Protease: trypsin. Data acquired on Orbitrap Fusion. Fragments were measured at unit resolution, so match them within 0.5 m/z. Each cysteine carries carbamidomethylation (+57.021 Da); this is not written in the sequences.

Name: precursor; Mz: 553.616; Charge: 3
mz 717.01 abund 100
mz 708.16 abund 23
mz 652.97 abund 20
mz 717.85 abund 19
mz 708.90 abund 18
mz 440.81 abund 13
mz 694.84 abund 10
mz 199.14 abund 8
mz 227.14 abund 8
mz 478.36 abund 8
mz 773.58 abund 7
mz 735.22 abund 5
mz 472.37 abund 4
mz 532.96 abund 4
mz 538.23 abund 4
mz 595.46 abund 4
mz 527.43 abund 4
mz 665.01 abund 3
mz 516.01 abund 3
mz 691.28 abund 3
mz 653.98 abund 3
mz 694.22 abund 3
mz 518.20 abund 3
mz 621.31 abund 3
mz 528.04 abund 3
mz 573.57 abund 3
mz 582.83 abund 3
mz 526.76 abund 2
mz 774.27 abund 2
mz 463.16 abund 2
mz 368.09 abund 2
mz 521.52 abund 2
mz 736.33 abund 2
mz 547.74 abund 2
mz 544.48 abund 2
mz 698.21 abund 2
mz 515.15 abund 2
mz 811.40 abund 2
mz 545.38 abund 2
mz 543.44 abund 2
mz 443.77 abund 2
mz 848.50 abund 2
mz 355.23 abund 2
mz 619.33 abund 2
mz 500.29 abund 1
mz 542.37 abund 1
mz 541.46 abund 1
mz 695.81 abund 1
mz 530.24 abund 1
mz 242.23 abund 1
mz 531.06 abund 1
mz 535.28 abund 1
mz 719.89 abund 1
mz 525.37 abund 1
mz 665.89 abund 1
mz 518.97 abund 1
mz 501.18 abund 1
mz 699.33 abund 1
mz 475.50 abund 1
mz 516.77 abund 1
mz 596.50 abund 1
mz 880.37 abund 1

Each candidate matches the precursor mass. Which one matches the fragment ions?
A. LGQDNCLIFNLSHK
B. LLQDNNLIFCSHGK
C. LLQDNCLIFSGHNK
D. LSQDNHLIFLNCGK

It's B: LLQDNNLIFCSHGK. Number of matched b and y ions: 3 for A, 12 for B, 9 for C and 6 for D.

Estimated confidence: 99%
Peak assignments:
717.01  y12 2+
708.16  y12-H2O 2+ or y12-NH3 2+
652.97  y11 2+
199.14  a2
227.14  b2
773.58  y13 2+
735.22  y6
538.23  y9 2+
595.46  y10 2+
736.33  y6 isotope
698.21  b6
699.33  b6 isotope